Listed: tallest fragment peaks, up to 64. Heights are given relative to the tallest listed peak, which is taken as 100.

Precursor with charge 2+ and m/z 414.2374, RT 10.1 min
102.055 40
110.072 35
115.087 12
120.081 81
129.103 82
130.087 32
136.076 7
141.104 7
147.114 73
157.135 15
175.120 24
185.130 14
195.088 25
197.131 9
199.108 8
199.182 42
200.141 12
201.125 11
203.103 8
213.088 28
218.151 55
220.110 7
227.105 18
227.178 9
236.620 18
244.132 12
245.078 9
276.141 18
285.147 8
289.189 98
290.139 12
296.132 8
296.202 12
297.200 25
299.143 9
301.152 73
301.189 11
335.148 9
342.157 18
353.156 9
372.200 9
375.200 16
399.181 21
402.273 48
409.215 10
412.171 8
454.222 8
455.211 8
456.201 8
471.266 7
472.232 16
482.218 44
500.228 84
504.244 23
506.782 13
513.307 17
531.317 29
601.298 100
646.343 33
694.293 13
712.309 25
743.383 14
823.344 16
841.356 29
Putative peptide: LIPEAER
How sure: favoured
Observed mass: 826.460 Da
Peak annotations:
102.055: immonium E
175.120: y_1+
199.182: a_2+
227.178: b_2+
301.152: y_5++
375.200: y_3+
504.244: y_4+
601.298: y_5+

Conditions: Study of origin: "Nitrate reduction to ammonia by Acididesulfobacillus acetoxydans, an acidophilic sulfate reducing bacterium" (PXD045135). Sample origin: Acididesulfobacillus acetoxydans. Conditions of this sample: strain: DSM 29876; material: cells; medium: anoxic basal medium with glycerol and yeast extract; time: mid-exponential phase; treatment: sulfate as electron acceptor (20 mM sulfate). The sample was digested using trypsin. MS instrument: Orbitrap Exploris 480 | fragmentation: HCD.